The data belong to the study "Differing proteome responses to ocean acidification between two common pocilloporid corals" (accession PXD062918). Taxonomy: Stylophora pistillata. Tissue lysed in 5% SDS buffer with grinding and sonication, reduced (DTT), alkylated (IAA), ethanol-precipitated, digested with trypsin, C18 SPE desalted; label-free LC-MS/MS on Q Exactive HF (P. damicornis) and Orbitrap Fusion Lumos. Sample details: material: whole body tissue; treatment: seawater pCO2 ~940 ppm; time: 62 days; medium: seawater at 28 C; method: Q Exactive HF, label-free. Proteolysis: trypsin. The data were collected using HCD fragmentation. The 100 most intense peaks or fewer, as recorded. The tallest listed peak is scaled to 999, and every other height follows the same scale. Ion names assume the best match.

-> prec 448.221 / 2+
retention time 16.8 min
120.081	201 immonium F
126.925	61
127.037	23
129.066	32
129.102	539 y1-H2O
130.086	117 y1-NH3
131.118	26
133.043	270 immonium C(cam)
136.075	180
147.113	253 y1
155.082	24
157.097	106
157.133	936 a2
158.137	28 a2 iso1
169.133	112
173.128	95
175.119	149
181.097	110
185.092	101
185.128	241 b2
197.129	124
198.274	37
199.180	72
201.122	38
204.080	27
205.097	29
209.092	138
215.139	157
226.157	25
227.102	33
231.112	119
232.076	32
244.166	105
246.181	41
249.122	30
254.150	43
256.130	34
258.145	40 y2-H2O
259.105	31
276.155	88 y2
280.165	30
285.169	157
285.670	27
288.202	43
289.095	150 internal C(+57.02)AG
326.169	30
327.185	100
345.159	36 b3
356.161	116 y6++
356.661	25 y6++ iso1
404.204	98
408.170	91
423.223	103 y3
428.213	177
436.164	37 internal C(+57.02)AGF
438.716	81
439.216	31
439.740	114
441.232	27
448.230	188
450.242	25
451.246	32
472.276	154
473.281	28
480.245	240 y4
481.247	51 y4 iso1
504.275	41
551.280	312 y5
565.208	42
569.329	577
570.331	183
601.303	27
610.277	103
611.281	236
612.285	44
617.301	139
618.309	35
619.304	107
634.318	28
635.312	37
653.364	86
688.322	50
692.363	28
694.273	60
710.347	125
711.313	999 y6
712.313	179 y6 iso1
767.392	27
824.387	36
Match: ALC(+57.02)AGFEK (near certain)
Calculated monoisotopic mass: 894.4269 Da; Residues the ladder does not order: A1-L2